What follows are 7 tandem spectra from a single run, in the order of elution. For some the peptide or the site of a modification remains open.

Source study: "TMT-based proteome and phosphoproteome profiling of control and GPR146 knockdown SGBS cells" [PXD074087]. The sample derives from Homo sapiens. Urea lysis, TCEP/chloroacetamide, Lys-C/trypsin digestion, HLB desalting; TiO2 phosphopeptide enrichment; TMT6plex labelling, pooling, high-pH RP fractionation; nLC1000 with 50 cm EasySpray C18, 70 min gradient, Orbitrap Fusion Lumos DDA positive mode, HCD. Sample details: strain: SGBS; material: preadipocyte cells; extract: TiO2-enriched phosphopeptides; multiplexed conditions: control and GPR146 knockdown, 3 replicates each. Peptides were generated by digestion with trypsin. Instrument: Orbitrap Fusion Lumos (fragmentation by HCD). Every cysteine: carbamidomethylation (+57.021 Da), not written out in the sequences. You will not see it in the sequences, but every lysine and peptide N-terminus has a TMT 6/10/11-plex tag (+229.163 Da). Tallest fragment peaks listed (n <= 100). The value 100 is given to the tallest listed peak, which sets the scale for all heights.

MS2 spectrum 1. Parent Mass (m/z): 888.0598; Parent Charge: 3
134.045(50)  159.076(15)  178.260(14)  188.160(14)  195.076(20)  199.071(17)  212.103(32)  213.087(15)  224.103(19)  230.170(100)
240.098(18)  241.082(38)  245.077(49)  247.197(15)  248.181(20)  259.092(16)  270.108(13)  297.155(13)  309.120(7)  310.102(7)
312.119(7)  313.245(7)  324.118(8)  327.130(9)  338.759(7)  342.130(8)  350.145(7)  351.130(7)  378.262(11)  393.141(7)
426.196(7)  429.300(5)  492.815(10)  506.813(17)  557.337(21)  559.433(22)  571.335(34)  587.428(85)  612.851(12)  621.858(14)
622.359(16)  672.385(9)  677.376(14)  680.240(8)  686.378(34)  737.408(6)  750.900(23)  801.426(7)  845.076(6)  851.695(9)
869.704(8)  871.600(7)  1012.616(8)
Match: KPAQEETEETSSQES(ph)AEED - 45%; KPAQEETEETSS(ph)QESAEED - 30%; KPAQEETEETS(ph)SQESAEED - 20%
The doubt is over which residue is modified.
Protein match: High mobility group protein HMGI-C (HMGA2, P52926)
Organism: Homo sapiens
Peak annotations, taking the likeliest candidate:
- 134.045: y1
- 230.170: whole tag
- 245.077: y2-H2O
- 297.155: int PAQ
- 378.262: b3++
- 426.196: int PAQE
- 506.813: b5++
- 559.433: a1
- 571.335: b6++
- 587.428: b1
- 612.851: b7-H2O++
- 621.858: b7++
- 622.359: b7++ 13C
- 677.376: b8-H2O++
- 686.378: b8++
- 750.900: b9++
- 801.426: b10++
- 1012.616: b5

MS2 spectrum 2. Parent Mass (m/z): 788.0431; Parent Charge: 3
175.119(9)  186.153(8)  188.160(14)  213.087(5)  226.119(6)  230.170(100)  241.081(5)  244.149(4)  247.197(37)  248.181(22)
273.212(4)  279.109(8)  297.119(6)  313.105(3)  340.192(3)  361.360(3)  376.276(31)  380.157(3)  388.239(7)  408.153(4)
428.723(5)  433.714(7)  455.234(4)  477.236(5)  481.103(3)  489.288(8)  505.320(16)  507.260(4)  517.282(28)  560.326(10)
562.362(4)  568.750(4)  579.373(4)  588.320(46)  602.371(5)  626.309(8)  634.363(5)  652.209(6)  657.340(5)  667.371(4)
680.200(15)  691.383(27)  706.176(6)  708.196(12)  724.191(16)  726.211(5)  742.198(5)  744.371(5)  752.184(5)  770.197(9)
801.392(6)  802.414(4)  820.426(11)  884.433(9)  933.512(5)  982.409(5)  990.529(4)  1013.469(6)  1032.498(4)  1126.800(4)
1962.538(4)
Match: GTEASS(ph)GTEAATGLEGEEK - 50%; GTEAS(ph)SGTEAATGLEGEEK - 45%
The doubt is over which residue is modified.
Protein match: pre-rRNA 2'-O-ribose RNA methyltransferase FTSJ3 (FTSJ3, Q8IY81)
Organism: Homo sapiens
Peak annotations, taking the likeliest candidate:
- 230.170: whole tag
- 376.276: y1
- 388.239: b2
- 489.288: a3
- 505.320: y2
- 517.282: b3
- 560.326: a4
- 588.320: b4
- 634.363: y3
- 657.340: b5-H2O
- 691.383: y4
- 744.371: b6-H3PO4
- 801.392: b7-H3PO4
- 802.414: y5-H2O
- 820.426: y5
- 933.512: y6
- 982.409: b8-H2O
- 990.529: y7

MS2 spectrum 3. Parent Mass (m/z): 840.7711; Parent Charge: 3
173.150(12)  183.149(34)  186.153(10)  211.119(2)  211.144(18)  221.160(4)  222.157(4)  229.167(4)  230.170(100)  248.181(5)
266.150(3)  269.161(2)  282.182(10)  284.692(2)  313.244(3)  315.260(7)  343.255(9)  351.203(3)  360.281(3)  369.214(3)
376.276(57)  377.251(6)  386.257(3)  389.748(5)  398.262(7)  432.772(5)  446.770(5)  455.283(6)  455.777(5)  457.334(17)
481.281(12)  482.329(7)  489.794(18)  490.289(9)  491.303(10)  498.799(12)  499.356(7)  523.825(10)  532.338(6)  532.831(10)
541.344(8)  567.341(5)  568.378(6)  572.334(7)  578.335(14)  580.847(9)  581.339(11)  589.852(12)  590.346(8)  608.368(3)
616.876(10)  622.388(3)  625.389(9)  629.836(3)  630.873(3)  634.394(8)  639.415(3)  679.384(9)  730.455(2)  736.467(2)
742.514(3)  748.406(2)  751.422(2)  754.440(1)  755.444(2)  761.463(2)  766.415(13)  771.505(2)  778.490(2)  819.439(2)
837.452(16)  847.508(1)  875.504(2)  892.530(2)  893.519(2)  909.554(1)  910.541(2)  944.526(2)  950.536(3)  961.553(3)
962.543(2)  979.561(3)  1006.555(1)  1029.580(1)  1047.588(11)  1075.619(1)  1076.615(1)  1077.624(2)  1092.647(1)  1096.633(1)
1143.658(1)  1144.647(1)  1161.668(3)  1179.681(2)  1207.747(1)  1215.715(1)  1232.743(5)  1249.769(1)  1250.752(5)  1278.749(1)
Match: LRS(ph)ARNSIS(ph)VPIASTSDK - 95%
Elemental formula: C95[13C]8H182N28[15N]2O38P2
Share of listed intensity explained: 46%
Protein match: Perilipin-1 (PLIN1, O60240)
Organism: Homo sapiens
Order taken from the database: S3-V10
Peak annotations:
- 230.170: whole tag
- 282.182: int PIA
- 284.692: b3-H3PO4++
- 315.260: a1
- 343.255: b1
- 369.214: int PIAS
- 376.276: y1
- 398.262: b5-H3PO4++
- 455.283: b6-H3PO4++
- 482.329: b2-NH3
- 491.303: y2
- 498.799: b7-H3PO4++
- 499.356: b2
- 568.378: b3-H3PO4
- 578.335: y3
- 639.415: b4-H3PO4
- 679.384: y4
- 748.406: y5-H2O
- 766.415: y5
- 819.439: y6-H2O
- 837.452: y6
- 909.554: b6-H3PO4
- 950.536: y7
- 1029.580: y8-H2O
- 1047.588: y8

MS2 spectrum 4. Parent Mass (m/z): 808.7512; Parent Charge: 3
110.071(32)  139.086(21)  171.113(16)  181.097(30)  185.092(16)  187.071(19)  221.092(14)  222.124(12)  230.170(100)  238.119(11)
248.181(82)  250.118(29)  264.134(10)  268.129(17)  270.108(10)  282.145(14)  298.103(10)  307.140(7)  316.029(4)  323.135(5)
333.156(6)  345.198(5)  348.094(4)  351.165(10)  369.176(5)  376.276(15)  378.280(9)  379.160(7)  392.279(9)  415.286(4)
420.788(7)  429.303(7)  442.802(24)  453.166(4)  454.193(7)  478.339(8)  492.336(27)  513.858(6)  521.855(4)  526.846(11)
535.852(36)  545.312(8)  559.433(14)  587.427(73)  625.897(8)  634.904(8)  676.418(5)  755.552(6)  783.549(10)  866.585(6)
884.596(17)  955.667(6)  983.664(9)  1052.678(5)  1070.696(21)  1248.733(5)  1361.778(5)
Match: KPVTVSPTT(ph)PTSPTEGEAS - 60%; KPVTVSPTTPTS(ph)PTEGEAS - 10%; KPVTVSPT(ph)TPTSPTEGEAS - 10%
The doubt is over which residue is modified.
Protein match: Cytoplasmic dynein 1 light intermediate chain 1 (DYNC1LI1, Q9Y6G9)
Organism: Homo sapiens
Peak annotations, taking the likeliest candidate:
- 230.170: whole tag
- 392.279: b3++
- 442.802: b4++
- 492.336: b5++
- 526.846: b6-H2O++
- 535.852: b6++
- 559.433: a1
- 587.427: b1
- 625.897: b8-H2O++
- 634.904: b8++
- 676.418: b9-H3PO4++
- 755.552: a3
- 783.549: b3
- 866.585: b4-H2O
- 884.596: b4
- 955.667: a5
- 983.664: b5
- 1052.678: b6-H2O
- 1070.696: b6

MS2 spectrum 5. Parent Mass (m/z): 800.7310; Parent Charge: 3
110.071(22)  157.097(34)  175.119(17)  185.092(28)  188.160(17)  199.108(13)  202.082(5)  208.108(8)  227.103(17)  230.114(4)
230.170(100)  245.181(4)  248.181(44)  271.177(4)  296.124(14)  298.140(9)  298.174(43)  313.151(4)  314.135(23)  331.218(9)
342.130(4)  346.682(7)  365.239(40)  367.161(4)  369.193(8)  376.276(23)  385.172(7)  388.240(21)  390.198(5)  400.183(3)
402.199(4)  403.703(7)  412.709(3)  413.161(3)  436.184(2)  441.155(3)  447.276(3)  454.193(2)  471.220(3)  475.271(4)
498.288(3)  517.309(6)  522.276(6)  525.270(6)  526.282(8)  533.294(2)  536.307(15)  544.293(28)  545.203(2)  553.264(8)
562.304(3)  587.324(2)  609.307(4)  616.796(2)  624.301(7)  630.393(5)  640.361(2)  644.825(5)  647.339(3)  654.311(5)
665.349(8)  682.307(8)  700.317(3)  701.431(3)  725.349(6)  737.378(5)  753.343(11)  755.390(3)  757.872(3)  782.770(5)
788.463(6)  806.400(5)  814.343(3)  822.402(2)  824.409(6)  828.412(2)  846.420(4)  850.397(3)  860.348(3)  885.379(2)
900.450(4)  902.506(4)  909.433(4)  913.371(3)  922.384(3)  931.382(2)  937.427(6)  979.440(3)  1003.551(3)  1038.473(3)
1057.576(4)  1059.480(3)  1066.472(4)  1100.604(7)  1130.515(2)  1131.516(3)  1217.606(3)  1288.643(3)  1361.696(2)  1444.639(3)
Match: TGSS(ph)PNSVSSSPTNSAITQLR - 45%; TGSSPNS(ph)VSSSPTNSAITQLR - 40%
The doubt is over which residue is modified.
Peak annotations, taking the likeliest candidate:
- 175.119: y1
- 230.170: whole tag
- 271.177: y2-NH3
- 331.218: b1
- 388.240: b2
- 447.276: a3
- 475.271: b3
- 517.309: y4
- 544.293: b4-H3PO4
- 630.393: y5
- 701.431: y6
- 755.390: b6-H3PO4
- 788.463: y7
- 902.506: y8
- 922.384: b7-H2O
- 1003.551: y9
- 1100.604: y10
- 1361.696: y13

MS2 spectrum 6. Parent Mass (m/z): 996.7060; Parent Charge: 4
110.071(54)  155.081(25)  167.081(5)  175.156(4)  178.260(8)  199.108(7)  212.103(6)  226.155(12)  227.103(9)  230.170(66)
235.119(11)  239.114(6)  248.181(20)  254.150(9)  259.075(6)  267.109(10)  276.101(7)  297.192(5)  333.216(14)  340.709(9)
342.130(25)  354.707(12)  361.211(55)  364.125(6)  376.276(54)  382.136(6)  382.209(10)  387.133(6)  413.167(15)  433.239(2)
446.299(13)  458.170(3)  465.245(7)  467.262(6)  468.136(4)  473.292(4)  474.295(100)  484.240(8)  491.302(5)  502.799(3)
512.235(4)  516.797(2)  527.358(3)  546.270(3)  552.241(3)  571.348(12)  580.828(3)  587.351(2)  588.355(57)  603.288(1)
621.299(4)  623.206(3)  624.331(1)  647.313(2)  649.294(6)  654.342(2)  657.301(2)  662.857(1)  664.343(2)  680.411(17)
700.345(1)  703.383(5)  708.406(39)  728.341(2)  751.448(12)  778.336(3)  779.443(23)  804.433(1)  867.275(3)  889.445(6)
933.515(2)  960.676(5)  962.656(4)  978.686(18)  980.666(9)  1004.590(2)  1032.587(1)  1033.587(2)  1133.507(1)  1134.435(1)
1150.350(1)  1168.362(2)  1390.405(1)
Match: MLPHAPGVQM(ox)QAIPEDAVHEDS(ph)GDEDGEDPDK - 90%
Elemental formula: C158[13C]8H258N41[15N]2O64PS2
Share of listed intensity explained: 80%
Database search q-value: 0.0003
Protein match: Histone deacetylase 2 (HDAC2, Q92769)
Organism: Homo sapiens
Order taken from the database: P6-G7, Q11-P14, E15-D24, E25-D26, G27-E28
Peak annotations:
- 110.071: immonium H
- 155.081: int PG
- 199.108: int PE-CO
- 227.103: int PE
- 230.170: whole tag
- 235.119: int PH
- 239.114: int HE-CO
- 254.150: int PGV
- 267.109: int HE
- 276.101: int QM(ox)
- 333.216: a1
- 342.130: int PED
- 354.707: b4++
- 361.211: b1
- 364.125: int HED-H2O
- 376.276: y1
- 382.136: int HED
- 382.209: int PGVQ
- 413.167: int PEDA
- 446.299: a2
- 467.262: b7++
- 473.292: y2-H2O
- 474.295: b2
- 491.302: y2
- 512.235: int PEDAV
- 516.797: b8++
- 571.348: b3
- 580.828: b9++
- 588.355: y3
- 649.294: int PEDAVH
- 654.342: b10++
- 657.301: int PGVQM(ox)Q
- 680.411: a4
- 703.383: y4
- 708.406: b4
- 751.448: a5
- 779.443: b5
- 889.445: y6
- 933.515: b7
- 1004.590: a8
- 1032.587: b8
- 1133.507: y8
- 1134.435: y18++

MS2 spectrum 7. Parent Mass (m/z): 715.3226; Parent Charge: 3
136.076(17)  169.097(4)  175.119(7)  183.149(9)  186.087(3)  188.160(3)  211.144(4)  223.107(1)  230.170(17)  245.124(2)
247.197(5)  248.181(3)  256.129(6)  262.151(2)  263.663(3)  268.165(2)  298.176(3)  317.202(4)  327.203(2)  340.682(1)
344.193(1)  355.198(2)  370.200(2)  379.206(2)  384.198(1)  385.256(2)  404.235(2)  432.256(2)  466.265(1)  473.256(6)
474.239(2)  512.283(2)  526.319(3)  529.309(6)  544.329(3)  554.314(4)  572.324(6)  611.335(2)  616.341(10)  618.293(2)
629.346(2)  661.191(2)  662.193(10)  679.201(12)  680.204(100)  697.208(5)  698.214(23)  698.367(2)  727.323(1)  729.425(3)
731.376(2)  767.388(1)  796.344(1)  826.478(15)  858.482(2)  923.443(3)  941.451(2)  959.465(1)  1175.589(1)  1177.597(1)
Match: SSS(ph)VGS(ph)SSSYPISPAVSR - 45%; SSS(ph)VGSSS(ph)SYPISPAVSR - 15%; SSS(ph)VGSSSS(ph)YPISPAVSR - 15%; SSS(ph)VGSS(ph)SSYPISPAVSR - 10%
The doubt is over which residue is modified.
Protein match: Plectin (PLEC, Q15149)
Organism: Homo sapiens
Peak annotations, taking the likeliest candidate:
- 136.076: immonium Y
- 175.119: y1
- 230.170: whole tag
- 245.124: y2-NH3
- 256.129: int SPA
- 262.151: y2
- 268.165: int PAV
- 298.176: int PIS
- 317.202: b1
- 344.193: y3-NH3
- 355.198: int SPAV
- 404.235: b2
- 432.256: y4
- 466.265: int PISPA
- 473.256: b3-H3PO4
- 512.283: y5-NH3
- 529.309: y5
- 572.324: b4-H3PO4
- 616.341: y6
- 629.346: b5-H3PO4
- 727.323: b5
- 729.425: y7
- 796.344: b6-H3PO4
- 826.478: y8